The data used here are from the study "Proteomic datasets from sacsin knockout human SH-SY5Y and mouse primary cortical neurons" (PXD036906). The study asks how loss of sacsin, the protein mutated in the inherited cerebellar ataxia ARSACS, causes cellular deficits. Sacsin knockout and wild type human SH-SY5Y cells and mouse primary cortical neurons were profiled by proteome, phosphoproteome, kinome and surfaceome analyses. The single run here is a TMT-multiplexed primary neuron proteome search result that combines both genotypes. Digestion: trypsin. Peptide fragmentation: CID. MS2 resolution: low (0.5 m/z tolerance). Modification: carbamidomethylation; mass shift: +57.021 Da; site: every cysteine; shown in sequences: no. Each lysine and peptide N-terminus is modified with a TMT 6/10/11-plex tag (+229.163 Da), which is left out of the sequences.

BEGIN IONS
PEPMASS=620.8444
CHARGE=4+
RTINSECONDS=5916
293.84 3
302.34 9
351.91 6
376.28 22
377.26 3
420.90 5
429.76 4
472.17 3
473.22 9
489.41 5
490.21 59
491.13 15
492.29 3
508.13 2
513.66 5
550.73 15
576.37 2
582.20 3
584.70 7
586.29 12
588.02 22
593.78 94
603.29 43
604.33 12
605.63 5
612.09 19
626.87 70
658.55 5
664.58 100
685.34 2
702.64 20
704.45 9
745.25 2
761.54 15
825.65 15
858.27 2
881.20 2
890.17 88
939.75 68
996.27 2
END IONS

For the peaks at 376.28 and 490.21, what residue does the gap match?
Subtraction gives 113.93, which matches the residue mass of asparagine (N) (114.04).

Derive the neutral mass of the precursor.
2479.348 Da, the result of (m/z minus 1.00728) times 4.

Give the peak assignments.
y1 at 376.28, y2 at 490.21, y3 at 603.29, y3^2 at 302.34, y4 at 702.64, y4^2 at 351.91, b5 at 745.25, b6 at 858.27, b11^2 at 704.45, b12^2 at 761.54, b13^2 at 825.65, b14^2 at 890.17, b15^2 at 939.75, b16^2 at 996.27, y2-H2O at 472.17, y2-NH3 at 473.22, y3-NH3 at 586.29, y4-NH3 at 685.34, y1 13C at 377.26, y2 13C at 491.13, y3 13C at 604.33

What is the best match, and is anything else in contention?
LDGETIPHFPANQEVLNK (confidence 0.99)

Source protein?
Adenylosuccinate synthetase isozyme 2 (Adss2, P46664), residues 380 to 397.

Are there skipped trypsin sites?
None were missed.